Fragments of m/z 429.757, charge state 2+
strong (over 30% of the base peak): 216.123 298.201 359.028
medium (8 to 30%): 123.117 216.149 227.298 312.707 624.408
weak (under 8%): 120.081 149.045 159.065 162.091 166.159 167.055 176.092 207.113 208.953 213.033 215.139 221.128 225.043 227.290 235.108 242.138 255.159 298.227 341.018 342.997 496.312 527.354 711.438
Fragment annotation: 527.354 (y5), 624.408 (y6), 312.707 (y6^2), 711.438 (y7), 235.108 (b2), 207.113 (a2), 120.081 (F immonium)
Ranked matches:
  FSPPLLGK: high, 90%
PTMs: none
Formula: C42H67N9O10
Cleavages seen: 3 of 7
Neutral mass: 857.499 Da
Residues whose order the peaks leave open: P4-K8

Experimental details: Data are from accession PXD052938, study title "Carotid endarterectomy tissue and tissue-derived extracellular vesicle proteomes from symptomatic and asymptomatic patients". Species of origin: Homo sapiens. The protein sample was treated with trypsin for digestion. How were the spectra acquired? On Orbitrap Exploris 480, using HCD.